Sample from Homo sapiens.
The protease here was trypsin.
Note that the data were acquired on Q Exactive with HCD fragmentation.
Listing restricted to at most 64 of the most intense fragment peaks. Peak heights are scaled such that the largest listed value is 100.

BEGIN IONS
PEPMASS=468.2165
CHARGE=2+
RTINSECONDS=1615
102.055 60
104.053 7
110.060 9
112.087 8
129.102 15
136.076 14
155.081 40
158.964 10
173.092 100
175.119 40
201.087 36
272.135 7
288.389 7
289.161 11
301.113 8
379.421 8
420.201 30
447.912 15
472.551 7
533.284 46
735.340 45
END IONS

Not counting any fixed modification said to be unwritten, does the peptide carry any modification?
None.

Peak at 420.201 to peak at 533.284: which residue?
Gap: 113.083 | Match: leucine or isoleucine (L/I) | Residue mass: 113.084

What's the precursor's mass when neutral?
The neutral mass is 934.418 Da, from (m/z − 1.00728) × 2.

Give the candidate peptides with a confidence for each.
AESDIMNR
Match probability: 99%
Other candidates: nothing close

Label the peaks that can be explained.
mz,ion
102.055,Imm-E
104.053,Imm-M
112.087,Imm-R-NH3
173.092,a2
175.119,y1
201.087,b2
272.135,y2-NH3
289.161,y2
420.201,y3
533.284,y4
735.340,y6

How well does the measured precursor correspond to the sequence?
Theoretical m/z 468.2162; mass error +0.7 ppm.

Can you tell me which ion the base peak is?
Identity of m/z 173.092: a2 - the first 2 residues (AE), charge 1+, minus CO.

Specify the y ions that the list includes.
y1, y2, y3, y4 and y6.

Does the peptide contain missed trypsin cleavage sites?
The peptide contains none.